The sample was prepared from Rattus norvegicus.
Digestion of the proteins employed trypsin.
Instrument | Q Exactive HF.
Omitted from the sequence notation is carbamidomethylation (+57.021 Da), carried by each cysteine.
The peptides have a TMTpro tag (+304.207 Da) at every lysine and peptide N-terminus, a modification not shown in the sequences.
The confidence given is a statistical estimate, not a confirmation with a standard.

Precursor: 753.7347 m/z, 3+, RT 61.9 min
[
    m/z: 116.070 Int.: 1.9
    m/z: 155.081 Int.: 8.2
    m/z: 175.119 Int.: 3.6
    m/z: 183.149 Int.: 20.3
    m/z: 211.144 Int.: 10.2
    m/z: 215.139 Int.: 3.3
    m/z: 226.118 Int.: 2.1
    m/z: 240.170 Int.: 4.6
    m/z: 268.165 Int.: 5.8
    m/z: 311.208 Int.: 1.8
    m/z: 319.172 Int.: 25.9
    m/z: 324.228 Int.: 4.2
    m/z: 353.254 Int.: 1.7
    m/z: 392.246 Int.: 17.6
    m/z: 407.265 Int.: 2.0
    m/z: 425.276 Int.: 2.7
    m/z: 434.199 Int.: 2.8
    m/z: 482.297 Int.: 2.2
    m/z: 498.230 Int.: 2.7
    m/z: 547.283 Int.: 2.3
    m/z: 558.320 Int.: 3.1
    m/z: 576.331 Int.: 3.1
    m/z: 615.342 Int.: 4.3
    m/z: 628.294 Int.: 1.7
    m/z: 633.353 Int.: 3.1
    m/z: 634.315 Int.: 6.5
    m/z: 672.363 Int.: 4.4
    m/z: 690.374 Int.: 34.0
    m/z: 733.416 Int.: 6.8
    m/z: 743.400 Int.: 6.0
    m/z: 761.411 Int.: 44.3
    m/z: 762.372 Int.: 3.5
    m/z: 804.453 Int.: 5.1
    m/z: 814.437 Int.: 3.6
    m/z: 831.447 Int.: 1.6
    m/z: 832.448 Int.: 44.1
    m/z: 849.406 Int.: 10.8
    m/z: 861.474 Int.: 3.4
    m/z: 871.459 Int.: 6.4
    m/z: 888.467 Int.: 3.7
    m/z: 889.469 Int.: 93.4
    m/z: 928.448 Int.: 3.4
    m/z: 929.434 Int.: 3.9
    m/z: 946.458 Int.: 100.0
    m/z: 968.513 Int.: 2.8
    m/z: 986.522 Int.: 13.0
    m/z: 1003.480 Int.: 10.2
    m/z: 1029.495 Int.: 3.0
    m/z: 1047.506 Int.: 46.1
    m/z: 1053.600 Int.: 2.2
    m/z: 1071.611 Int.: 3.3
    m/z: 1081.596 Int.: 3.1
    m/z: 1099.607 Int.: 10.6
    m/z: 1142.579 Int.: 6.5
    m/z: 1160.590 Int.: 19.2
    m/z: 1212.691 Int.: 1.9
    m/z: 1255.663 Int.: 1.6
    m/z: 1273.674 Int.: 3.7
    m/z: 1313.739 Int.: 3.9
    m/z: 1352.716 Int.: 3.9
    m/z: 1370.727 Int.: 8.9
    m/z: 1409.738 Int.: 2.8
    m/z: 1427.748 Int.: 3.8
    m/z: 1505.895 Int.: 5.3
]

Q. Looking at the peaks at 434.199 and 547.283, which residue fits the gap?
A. That is a gap of 113.084, so it matches leucine or isoleucine (L/I) (residue mass 113.084).

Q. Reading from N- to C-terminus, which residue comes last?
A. Arginine, written R.

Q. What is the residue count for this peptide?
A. The peptide is 21 residues long.

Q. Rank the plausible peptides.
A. SPSGGAAGPLLTPSQSLDGSR
Confidence: 99%
Close rivals: none found

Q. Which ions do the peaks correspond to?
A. internal GP at 155.081, y1 at 175.119, internal PL-CO at 183.149, internal PL at 211.144, internal LT at 215.139, internal AGP at 226.118, internal GPL at 268.165, y3 at 319.172, internal PLL at 324.228, b1 at 392.246, internal PLLT at 425.276, y4 at 434.199, y5 at 547.283, b3-H2O at 558.320, b3 at 576.331, b4-H2O at 615.342, internal PSQSLD at 628.294, b4 at 633.353, y6 at 634.315, b5-H2O at 672.363, b5 at 690.374, a6 at 733.416, b6-H2O at 743.400, b6 at 761.411, y7 at 762.372, a7 at 804.453, b7-H2O at 814.437, b7 at 832.448, y8 at 849.406, a8 at 861.474, b8-H2O at 871.459, b8 at 889.469, y9-H2O at 928.448, y9-NH3 at 929.434, y9 at 946.458, b9-H2O at 968.513, b9 at 986.522, y10-H2O at 1029.495, y10 at 1047.506, a10 at 1071.611, b10-H2O at 1081.596, b10 at 1099.607, y11-H2O at 1142.579, y11 at 1160.590, b11 at 1212.691, y12-H2O at 1255.663, y12 at 1273.674, b12 at 1313.739, y13-H2O at 1352.716, y13 at 1370.727, y14-H2O at 1409.738, y14 at 1427.748

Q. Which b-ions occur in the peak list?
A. b1, b3, b4, b5, b6, b7, b8, b9, b10, b11 and b12.